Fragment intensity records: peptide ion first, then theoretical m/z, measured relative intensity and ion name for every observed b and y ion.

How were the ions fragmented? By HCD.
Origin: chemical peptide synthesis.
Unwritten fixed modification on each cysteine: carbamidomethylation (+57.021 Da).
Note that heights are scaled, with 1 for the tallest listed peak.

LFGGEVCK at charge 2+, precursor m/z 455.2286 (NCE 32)
147.113,0.040 "y1"
261.160,0.090 "b2"
307.143,0.610 "y2"
318.181,0.010 "b3"
325.152,0.010 "y6 2+"
398.687,0.020 "y7 2+"
406.212,0.190 "y3"
535.254,0.030 "y4"
592.276,0.110 "y5"
649.297,1.000 "y6"
763.344,0.020 "b7"
796.366,0.380 "y7"

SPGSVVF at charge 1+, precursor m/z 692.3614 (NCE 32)
185.092,0.227 "b2"
242.114,0.515 "b3"
265.155,0.151 "y2"
329.146,0.697 "b4"
428.214,1.000 "b5"
527.282,0.303 "b6"
605.329,0.121 "y6"

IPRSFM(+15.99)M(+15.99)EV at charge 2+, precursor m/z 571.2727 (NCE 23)
118.086,0.030 "y1"
211.144,0.030 "b2"
247.129,0.040 "y2"
367.245,0.080 "b3"
374.694,0.030 "b6 2+"
394.164,0.100 "y3"
448.212,0.180 "b7 2+"
454.277,0.020 "b4"
512.733,1.000 "b8 2+"
514.731,0.450 "y8 2+"
541.200,0.050 "y4"
601.346,0.060 "b5"
688.268,0.010 "y5"
748.381,0.210 "b6"
775.300,0.040 "y6"
895.416,0.150 "b7"
931.401,0.070 "y7"
1024.459,0.110 "b8"
1028.454,0.240 "y8"

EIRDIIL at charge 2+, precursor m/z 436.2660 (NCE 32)
132.102,0.440 "y1"
245.186,0.060 "y2"
257.635,0.040 "b4 2+"
399.235,0.030 "b3"
514.262,0.680 "b4"
627.346,1.000 "b5"
629.398,0.050 "y5"
740.430,0.330 "b6"

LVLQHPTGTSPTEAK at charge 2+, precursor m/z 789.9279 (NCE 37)
147.113,0.190 "y1"
213.160,0.480 "b2"
218.150,0.300 "y2"
326.244,0.100 "b3"
347.193,0.030 "y3"
448.240,0.030 "y4"
454.302,0.030 "b4"
494.751,0.030 "y10 2+"
545.293,0.390 "y5"
563.280,0.060 "y11 2+"
591.361,0.230 "b5"
632.325,0.090 "y6"
683.852,0.030 "y13 2+"
733.373,0.040 "y7"
790.394,0.510 "y8"
891.442,0.190 "y9"
947.531,0.030 "b9"
988.495,1.000 "y10"
1034.563,0.100 "b10"
1125.553,0.110 "y11"
1361.706,0.030 "b13"

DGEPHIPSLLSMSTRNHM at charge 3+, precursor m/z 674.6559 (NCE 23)
150.058,0.333 "y1"
649.294,0.333 "b6"
687.337,1.000 "y12 2+"
860.935,0.667 "y15 2+"

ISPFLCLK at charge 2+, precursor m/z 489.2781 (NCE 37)
147.113,0.140 "y1"
201.123,0.270 "b2"
260.197,0.210 "y2"
389.220,0.600 "y6 2+"
420.228,0.690 "y3"
432.736,0.020 "y7 2+"
445.245,0.030 "b4"
533.312,0.800 "y4"
680.380,1.000 "y5"
718.359,0.010 "b6"
777.433,0.430 "y6"
864.465,0.100 "y7"

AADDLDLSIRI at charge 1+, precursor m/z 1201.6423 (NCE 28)
288.203,0.040 "y2"
373.135,0.030 "b4"
401.287,0.040 "y3"
486.219,0.020 "b5"
488.319,0.130 "y4"
601.246,0.100 "b6"
601.403,1.000 "y5"
714.330,0.080 "b7"
716.430,0.080 "y6"
801.362,0.050 "b8"
829.514,0.810 "y7"
944.541,0.630 "y8"
1059.568,0.080 "y9"
1070.548,0.120 "b10"

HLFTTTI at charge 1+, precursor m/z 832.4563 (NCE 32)
251.150,1.000 "b2"
334.197,0.040 "y3"
398.219,0.280 "b3"
499.266,0.110 "b4"
582.313,0.130 "y5"
600.314,0.070 "b5"
701.362,0.060 "b6"

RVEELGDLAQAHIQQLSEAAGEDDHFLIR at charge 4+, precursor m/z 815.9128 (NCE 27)
551.270,0.500 "y9 2+"
660.339,1.000 "b12 2+"
716.881,0.500 "b13 2+"
780.910,0.500 "b14 2+"
799.394,0.500 "b7"
844.939,1.000 "b15 2+"
901.481,1.000 "b16 2+"
915.468,1.000 "y7"
1009.519,0.500 "b18 2+"
1101.532,1.000 "y9"

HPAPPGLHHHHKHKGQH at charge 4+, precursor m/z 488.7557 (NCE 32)
156.077,0.210 "y1"
235.119,0.240 "b2"
303.659,0.100 "y5 2+"
306.156,0.060 "b3"
341.157,0.090 "y3"
404.217,0.070 "b8 2+"
428.219,0.080 "y10 3+"
436.236,0.130 "y7 2+"
449.571,0.060 "b12 3+"
469.252,0.110 "y4"
504.765,0.130 "y8 2+"
517.271,0.140 "y13 3+"
541.276,0.070 "b10 2+"
549.622,1.000 "y14 3+"
573.295,0.280 "y9 2+"
599.649,0.090 "b16 3+"
605.652,0.230 "y16 3+"
606.311,0.310 "y5"
641.824,0.100 "y10 2+"
670.367,0.060 "b7"
726.877,0.140 "y12 2+"
775.403,0.270 "y13 2+"
823.930,0.290 "y14 2+"

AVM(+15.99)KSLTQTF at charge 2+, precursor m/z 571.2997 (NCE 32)
166.086,1.000 "y1"
171.113,0.390 "b2"
267.134,0.950 "y2"
318.148,0.270 "b3"
533.275,0.070 "b5"
646.359,0.190 "b6"
747.407,0.150 "b7"
824.451,0.150 "y7"
875.466,0.160 "b8"
971.487,0.220 "y8"

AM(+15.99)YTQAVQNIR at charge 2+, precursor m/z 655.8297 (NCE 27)
175.119,0.150 "y1"
219.080,1.000 "b2"
288.203,0.080 "y2"
382.143,0.240 "b3"
402.246,0.190 "y3"
414.738,0.030 "y7 2+"
465.262,0.020 "y8 2+"
483.191,0.160 "b4"
530.305,0.510 "y4"
546.793,0.060 "y9 2+"
611.249,0.060 "b5"
620.311,0.060 "y10 2+"
629.373,0.480 "y5"
682.286,0.100 "b6"
700.410,0.680 "y6"
781.355,0.050 "b7"
828.469,0.600 "y7"
909.413,0.020 "b8"
929.516,0.620 "y8"
1092.580,0.850 "y9"
1136.541,0.020 "b10"

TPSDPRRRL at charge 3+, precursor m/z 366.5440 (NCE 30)
199.108,0.050 "b2"
288.203,0.010 "y2"
349.233,1.000 "y5 2+"
401.167,0.120 "b4"
450.262,0.130 "y7 2+"
498.789,0.220 "y8 2+"